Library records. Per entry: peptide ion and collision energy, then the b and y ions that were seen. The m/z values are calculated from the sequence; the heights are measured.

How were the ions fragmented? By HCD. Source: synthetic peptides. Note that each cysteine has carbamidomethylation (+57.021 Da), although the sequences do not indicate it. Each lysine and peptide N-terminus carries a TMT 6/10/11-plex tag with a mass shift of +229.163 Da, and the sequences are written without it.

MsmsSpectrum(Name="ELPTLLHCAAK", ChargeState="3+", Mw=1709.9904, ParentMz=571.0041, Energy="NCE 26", MZ=[339.694, 359.213, 376.276, 408.223, 447.313, 464.765, 472.297, 517.316, 518.350, 521.307, 571.831, 597.331, 620.358, 632.850, 668.368, 670.397, 676.900, 678.381, 783.481, 815.440, 896.565, 928.524, 1033.624], y=[6, 5, 18, 73, 36, 13, 9, 52, 63, 2, 78, 39, 4, 21, 12, 14, 3, 100, 44, 25, 79, 3, 3], assignment=["y4^2", "b1", "y1", "y5^2", "y2", "y6^2", "b2", "b7^2", "y3", "y7^2", "y8^2", "b8^2", "y9^2", "b9^2", "b10^2", "b4", "y10^2", "y4", "b5", "y5", "b6", "y6", "b7"])

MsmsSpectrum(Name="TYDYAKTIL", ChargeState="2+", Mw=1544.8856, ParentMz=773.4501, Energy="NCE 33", MZ=[331.218, 494.281, 600.837, 609.308, 651.361, 703.492, 707.903, 772.371, 843.409, 937.592, 1052.619, 1215.682], y=[27, 11, 40, 84, 75, 13, 100, 11, 11, 45, 9, 14], assignment=["b1", "b2", "b6^2", "b3", "b7^2", "y4", "b8^2", "b4", "b5", "y6", "y7", "y8"])

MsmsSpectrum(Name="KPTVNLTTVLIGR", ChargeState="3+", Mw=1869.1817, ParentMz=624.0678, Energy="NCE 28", MZ=[175.119, 232.140, 294.218, 342.744, 345.224, 393.268, 442.802, 458.309, 499.824, 556.366, 557.377, 587.428, 606.889, 642.388, 657.413, 658.425, 706.948, 759.472, 763.490, 848.542, 872.556, 986.599, 1085.668, 1283.768], y=[25, 10, 100, 2, 9, 30, 49, 15, 70, 73, 21, 30, 54, 21, 34, 37, 31, 36, 32, 7, 10, 21, 6, 23], assignment=["y1", "y2", "b1^2", "b2^2", "y3", "b3^2", "b4^2", "y4", "b5^2", "b6^2", "y5", "b1", "b7^2", "y12^2", "b8^2", "y6", "b9^2", "y7", "b10^2", "b12^2", "y8", "y9", "y10", "y12"])

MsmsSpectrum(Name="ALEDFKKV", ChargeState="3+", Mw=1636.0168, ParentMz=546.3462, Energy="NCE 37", MZ=[301.207, 414.291, 416.805, 475.344, 490.339, 543.334, 547.852, 581.847, 612.374, 658.361, 668.916, 832.602, 1223.740], y=[22, 11, 3, 12, 100, 16, 18, 7, 13, 60, 29, 2, 2], assignment=["b1", "b2", "y3^2", "y2", "y4^2", "b3", "y5^2", "b6^2", "y6^2", "b4", "y7^2", "y3", "y6"])

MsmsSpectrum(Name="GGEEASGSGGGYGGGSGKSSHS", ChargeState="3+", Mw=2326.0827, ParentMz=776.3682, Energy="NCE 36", MZ=[243.109, 417.173, 459.746, 473.256, 488.256, 516.767, 545.278, 602.298, 626.810, 655.320, 673.335, 683.831, 712.342, 760.367, 817.389, 831.452, 904.421, 918.484, 961.442, 975.506, 1032.527, 1042.998, 1075.485, 1089.549, 1238.549], y=[59, 40, 31, 28, 26, 65, 71, 67, 57, 48, 76, 21, 38, 70, 46, 23, 29, 23, 28, 32, 35, 25, 100, 76, 22], assignment=["y2", "y4", "y7^2", "b3", "y8^2", "y9^2", "y10^2", "b4", "y11^2", "y12^2", "b5", "y13^2", "y14^2", "b6", "b7", "y6", "b8", "y7", "b9", "y8", "y9", "b20^2", "b11", "y10", "b12"])

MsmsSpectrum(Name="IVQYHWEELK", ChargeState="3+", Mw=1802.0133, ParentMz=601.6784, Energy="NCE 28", MZ=[343.254, 376.276, 435.755, 442.323, 467.266, 489.360, 528.795, 535.795, 570.381, 593.316, 617.327, 618.402, 657.838, 714.380, 730.890, 733.445, 747.445, 870.503, 933.524, 1070.583], y=[4, 31, 100, 5, 10, 31, 47, 18, 26, 56, 4, 50, 41, 13, 3, 54, 73, 27, 50, 3], assignment=["b1", "y1", "b5^2", "b2", "y5^2", "y2", "b6^2", "y6^2", "b3", "b7^2", "y7^2", "y3", "b8^2", "b9^2", "y9^2", "b4", "y4", "b5", "y5", "y6"])

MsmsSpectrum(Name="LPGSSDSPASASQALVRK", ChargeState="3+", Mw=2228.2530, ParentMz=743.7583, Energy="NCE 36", MZ=[343.254, 376.276, 440.307, 497.328, 515.832, 532.377, 584.361, 594.867, 630.385, 631.445, 671.393, 678.912, 722.428, 779.941, 786.419, 815.566, 823.457, 866.973, 873.452, 895.484, 927.500, 944.010, 1030.657, 1041.541, 1188.726, 1356.816, 1443.848, 1732.939], y=[51, 12, 1, 1, 1, 2, 2, 3, 2, 2, 2, 12, 40, 3, 11, 3, 4, 6, 9, 9, 2, 100, 5, 2, 5, 9, 3, 3], assignment=["b1", "y1", "b2", "b3", "y7^2", "y2", "b4", "y9^2", "y10^2", "y3", "b5", "y11^2", "y12^2", "y13^2", "b6", "y5", "y14^2", "y15^2", "b7", "y16^2", "b17^2", "y17^2", "y7", "b9", "y9", "y11", "y12", "y15"])

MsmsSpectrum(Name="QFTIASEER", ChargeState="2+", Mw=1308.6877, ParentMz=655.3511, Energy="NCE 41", MZ=[175.119, 304.162, 358.229, 433.204, 505.297, 520.236, 591.273, 606.345, 704.357, 719.429, 790.466, 805.405, 877.498, 952.473, 1006.541], y=[100, 76, 68, 4, 35, 8, 13, 72, 11, 36, 26, 14, 11, 25, 6], assignment=["y1", "y2", "b1", "y3", "b2", "y4", "y5", "b3", "y6", "b4", "b5", "y7", "b6", "y8", "b7"])

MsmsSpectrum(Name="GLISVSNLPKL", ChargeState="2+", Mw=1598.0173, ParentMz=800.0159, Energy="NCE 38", MZ=[287.192, 400.276, 489.360, 513.360, 586.413, 600.392, 734.469, 786.492, 813.540, 900.535, 999.640, 1013.619, 1086.672, 1199.756, 1312.840], y=[22, 49, 6, 37, 100, 34, 13, 15, 9, 44, 6, 18, 14, 5, 3], assignment=["b1", "b2", "y2", "b3", "y3", "b4", "b10^2", "b6", "y5", "b7", "y7", "b8", "y8", "y9", "y10"])

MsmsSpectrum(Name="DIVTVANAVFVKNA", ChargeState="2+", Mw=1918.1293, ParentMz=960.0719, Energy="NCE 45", MZ=[345.197, 458.281, 557.350, 561.356, 658.397, 660.424, 757.466, 807.493, 828.503, 906.561, 942.546, 1013.583, 1112.651], y=[100, 38, 27, 10, 22, 5, 9, 3, 9, 1, 6, 4, 1], assignment=["b1", "b2", "b3", "y3", "b4", "y4", "b5", "y5", "b6", "y6", "b7", "b8", "b9"])

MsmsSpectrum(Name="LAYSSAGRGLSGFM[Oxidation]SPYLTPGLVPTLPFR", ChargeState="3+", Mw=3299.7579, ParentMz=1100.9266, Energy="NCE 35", MZ=[175.119, 343.254, 414.291, 419.240, 518.293, 532.324, 577.355, 603.346, 633.372, 664.387, 675.372, 730.425, 748.907, 751.419, 822.456, 829.493, 865.940, 879.477, 942.577, 995.998, 999.599, 1035.578, 1048.548, 1052.540, 1092.600, 1096.651, 1103.064, 1180.101, 1197.699, 1236.643, 1275.681, 1286.178, 1310.783, 1473.846, 1479.763, 1570.899, 1657.931], y=[15, 35, 20, 12, 6, 3, 11, 2, 3, 6, 2, 43, 9, 5, 9, 11, 8, 3, 5, 9, 9, 5, 3, 12, 6, 100, 12, 5, 26, 3, 6, 3, 12, 5, 6, 17, 3], assignment=["y1", "b1", "b2", "y3", "b8^2", "y4", "b3", "b10^2", "y5", "b4", "b12^2", "y6", "b13^2", "b5", "b6", "y7", "b15^2", "b7", "y8", "b17^2", "y9", "b8", "y19^2", "b18^2", "b9", "y10", "b19^2", "b21^2", "y11", "b22^2", "y24^2", "b23^2", "y12", "y13", "y28^2", "y14", "y15"])

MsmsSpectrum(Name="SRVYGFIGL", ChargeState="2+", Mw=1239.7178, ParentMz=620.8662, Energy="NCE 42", MZ=[132.102, 189.123, 302.207, 317.202, 368.221, 396.732, 470.266, 473.303, 526.808, 572.372, 735.435, 792.457, 939.525, 1052.609], y=[46, 64, 7, 7, 11, 75, 100, 18, 25, 7, 7, 39, 50, 4], assignment=["y1", "y2", "y3", "b1", "b4^2", "b5^2", "b6^2", "b2", "b7^2", "b3", "b4", "b5", "b6", "b7"])

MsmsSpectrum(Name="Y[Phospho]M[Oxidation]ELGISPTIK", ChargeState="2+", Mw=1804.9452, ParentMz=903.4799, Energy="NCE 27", MZ=[376.276, 473.200, 489.360, 590.407, 620.235, 687.460, 749.278, 774.492, 862.362, 887.576, 919.383, 944.598, 1032.467, 1057.682, 1119.500, 1186.724, 1317.600, 1333.760, 1430.684], y=[100, 16, 16, 6, 7, 71, 18, 74, 16, 12, 14, 41, 39, 16, 20, 5, 5, 6, 12], assignment=["y1", "b1", "y2", "y3", "b2", "y4", "b3", "y5", "b4", "y6", "b5", "y7", "b6", "y8", "b7", "y9", "b9", "y10", "b10"])

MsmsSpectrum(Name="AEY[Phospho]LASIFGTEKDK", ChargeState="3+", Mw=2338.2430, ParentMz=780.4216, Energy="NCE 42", MZ=[301.207, 376.276, 424.784, 430.250, 489.305, 491.303, 539.829, 568.340, 641.874, 673.280, 698.416, 741.932, 777.451, 786.364, 833.993, 848.561, 857.401, 944.433, 982.495, 1057.517, 1078.651, 1135.672, 1204.585, 1282.741, 1482.857], y=[44, 100, 12, 61, 5, 23, 7, 15, 21, 41, 4, 9, 18, 30, 3, 6, 23, 13, 6, 5, 6, 17, 5, 12, 5], assignment=["b1", "y1", "y3^2", "b2", "y4^2", "y2", "y5^2", "y6^2", "y7^2", "b3", "y8^2", "y9^2", "y10^2", "b4", "y11^2", "y3", "b5", "b6", "b13^2", "b7", "y5", "y6", "b8", "y7", "y9"])